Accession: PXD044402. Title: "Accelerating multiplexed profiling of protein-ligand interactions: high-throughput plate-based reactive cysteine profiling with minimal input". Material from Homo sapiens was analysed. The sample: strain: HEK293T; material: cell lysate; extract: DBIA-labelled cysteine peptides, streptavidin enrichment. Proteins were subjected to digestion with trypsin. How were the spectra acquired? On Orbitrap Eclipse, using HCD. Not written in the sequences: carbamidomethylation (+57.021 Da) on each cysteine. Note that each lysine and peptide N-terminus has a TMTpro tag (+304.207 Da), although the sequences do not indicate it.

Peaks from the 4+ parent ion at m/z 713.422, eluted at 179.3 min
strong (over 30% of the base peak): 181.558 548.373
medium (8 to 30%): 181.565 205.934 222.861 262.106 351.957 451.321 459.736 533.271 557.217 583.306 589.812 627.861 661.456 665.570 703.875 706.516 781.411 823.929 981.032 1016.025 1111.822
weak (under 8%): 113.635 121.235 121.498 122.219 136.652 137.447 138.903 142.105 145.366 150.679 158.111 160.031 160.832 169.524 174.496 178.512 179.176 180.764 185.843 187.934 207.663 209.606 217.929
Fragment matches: y1 at 451.321 | y2 at 548.373 | y3 at 661.456 | b2 at 583.306 | b4 at 781.411 | b5^2 at 459.736 | b6^2 at 533.271 | b7^2 at 589.812 | b12-18^2 at 823.929
Best candidate: YDPTHFILNTASLLSVLIPK (0.90)
Mods: only the fixed ones; Elemental formula: C122[13C]14H218N26[15N]4O35; Intensity explained: 31%; Bonds covered: 8 of 19; Protein match: ORM1-like protein 1 (ORMDL1, Q9P0S3); Residues: 119-138; Observed mass: 2849.659 Da; Residues whose order the peaks leave open: Y1-D2, P3-T4, L8-L17